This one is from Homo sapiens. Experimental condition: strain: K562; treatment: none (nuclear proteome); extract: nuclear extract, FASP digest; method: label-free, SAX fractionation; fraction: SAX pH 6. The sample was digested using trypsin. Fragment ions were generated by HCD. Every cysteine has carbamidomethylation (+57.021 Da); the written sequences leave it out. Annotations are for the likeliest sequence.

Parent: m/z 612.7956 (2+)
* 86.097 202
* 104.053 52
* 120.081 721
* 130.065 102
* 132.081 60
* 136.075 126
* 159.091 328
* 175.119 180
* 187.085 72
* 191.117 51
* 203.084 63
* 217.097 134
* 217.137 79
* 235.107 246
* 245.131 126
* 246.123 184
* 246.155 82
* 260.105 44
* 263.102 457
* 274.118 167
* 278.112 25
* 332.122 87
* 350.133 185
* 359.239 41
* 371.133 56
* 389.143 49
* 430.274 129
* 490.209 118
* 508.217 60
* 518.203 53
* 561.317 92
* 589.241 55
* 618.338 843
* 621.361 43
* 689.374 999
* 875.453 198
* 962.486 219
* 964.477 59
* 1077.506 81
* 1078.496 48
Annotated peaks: 175.119 y1+ +R, 246.155 y2+ +A, 359.239 y3+ +L, 430.274 y4+ +A, 561.317 y5+ +M, 618.338 y6+ +G, 689.374 y7+ +A, 875.453 y8+ +W, 962.486 y9+ +S, 1077.506 y10+ +D, 263.102 b2+ +FD, 350.133 b3+ +S, 332.122 b3-H2O+, 518.203 b4-H2O+, 589.241 b5-H2O+, 235.107 a2+, 203.084 int(MA), 246.123 int(SW-CO), 260.105 int(AGM), 274.118 int(SW), 371.133 int(DSW-H2O), 389.143 int(DSW), 86.097 Imm-L/I, 104.053 Imm-M, 120.081 Imm-F, 159.091 Imm-W
Best hit: FDSWAGMALAR, 99%
Mods: none
Molecular formula: C55H81N15O15S
Monoisotopic mass: 1223.5757 Da
Share of listed intensity explained: 84%
Cleavages seen: 10 of 10
Protein: Calcineurin-binding protein cabin-1 (CABIN1, Q9Y6J0)
Position in protein: 1089-1099
Species: Homo sapiens
Precursor neutral mass: 1223.577 Da
Order not fixed by the main ion series: none